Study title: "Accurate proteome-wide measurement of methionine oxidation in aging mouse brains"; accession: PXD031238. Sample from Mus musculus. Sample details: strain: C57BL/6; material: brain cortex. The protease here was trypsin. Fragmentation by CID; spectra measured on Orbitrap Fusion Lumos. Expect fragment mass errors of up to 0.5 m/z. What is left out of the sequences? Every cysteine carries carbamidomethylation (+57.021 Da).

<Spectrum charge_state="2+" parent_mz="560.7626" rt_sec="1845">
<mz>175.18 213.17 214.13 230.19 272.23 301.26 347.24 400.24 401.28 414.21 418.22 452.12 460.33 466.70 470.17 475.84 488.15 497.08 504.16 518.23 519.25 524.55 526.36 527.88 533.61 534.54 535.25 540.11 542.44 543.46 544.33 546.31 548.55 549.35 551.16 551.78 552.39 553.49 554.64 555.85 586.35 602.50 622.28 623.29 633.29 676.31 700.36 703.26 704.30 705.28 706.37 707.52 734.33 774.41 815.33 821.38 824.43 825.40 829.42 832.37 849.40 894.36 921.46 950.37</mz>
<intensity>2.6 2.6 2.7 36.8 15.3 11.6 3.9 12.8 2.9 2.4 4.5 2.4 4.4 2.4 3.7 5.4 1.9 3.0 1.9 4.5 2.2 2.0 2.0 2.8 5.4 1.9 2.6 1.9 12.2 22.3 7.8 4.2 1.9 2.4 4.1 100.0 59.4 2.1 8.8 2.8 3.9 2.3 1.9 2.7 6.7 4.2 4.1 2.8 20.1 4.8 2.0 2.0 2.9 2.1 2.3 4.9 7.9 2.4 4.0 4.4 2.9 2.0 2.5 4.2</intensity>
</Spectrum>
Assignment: AVESTSQAGDR
Certainty: 95%
Chemical formula: C43H73N15O20 | Mass error: -4.4 ppm | Bond coverage: 8 of 10 | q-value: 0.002 | Precursor neutral mass: 1119.511 Da | Specificity: one end was not made by the enzyme | Order taken from the database: A1-V2, G9-D10
Peak assignments: 175.18 y1, 347.24 y3, 418.22 y4, 546.31 y5, 633.29 y6, 734.33 y7, 821.38 y8, 950.37 y9, 703.26 b7, 774.41 b8, 400.24 y4-H2O, 470.17 b5-H2O, 272.23 a3 or y2-H2O, 551.78 parent-H2O²⁺, 401.28 y4-H2O+i